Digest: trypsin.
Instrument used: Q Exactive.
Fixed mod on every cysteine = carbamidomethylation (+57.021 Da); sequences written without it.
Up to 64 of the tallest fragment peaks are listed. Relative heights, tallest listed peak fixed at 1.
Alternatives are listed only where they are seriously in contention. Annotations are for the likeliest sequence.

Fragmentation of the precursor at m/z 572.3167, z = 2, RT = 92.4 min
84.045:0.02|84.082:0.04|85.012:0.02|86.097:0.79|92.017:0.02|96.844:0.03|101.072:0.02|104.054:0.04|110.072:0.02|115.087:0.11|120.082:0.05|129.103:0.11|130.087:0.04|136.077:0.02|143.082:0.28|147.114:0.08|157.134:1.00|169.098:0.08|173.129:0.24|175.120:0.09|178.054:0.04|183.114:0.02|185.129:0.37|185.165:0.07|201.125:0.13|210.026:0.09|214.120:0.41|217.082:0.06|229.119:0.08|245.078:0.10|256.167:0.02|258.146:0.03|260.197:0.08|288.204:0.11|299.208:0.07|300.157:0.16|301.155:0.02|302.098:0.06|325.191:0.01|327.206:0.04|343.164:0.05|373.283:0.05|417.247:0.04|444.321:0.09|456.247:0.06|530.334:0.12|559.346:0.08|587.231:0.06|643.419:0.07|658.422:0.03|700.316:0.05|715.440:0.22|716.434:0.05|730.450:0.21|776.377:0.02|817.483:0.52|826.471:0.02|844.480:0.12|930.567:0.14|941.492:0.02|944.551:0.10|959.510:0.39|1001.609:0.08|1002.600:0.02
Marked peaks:
| m/z | ion |
|---|---|
| 147.114 | y1 +K |
| 260.197 | y2 +L |
| 373.283 | y3 +L |
| 444.321 | y4 +A |
| 559.346 | y5 +D |
| 143.082 | b2 +AA |
| 700.316 | b7 |
| 129.103 | y1-18 |
| 130.087 | y1-17 |
| 115.087 | a2 |
| 300.157 | internal DAL |
| 84.045 | imm. E-18 |
| 84.082 | imm. K-17 |
| 86.097 | imm. L/I |
Ranked matches:
1) AAEIEADALLK: 0.98
Molecular formula: C50H86N12O18 | Explained intensity: 26% | Backbone bonds with an ion: 6 of 10 | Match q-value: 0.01 | Measured neutral mass: 1142.619 Da | Residues the ladder does not order: E3-A6
Likely also present: AAALSSIIEIR, charge 2, m/z 572.34; its peaks: y1 175.120, b3 214.120, y2 288.204, b4 327.206, y3 417.247, y4 530.334, y5 643.419, y6 730.450, y7 817.483, y8 930.567, y9 1001.609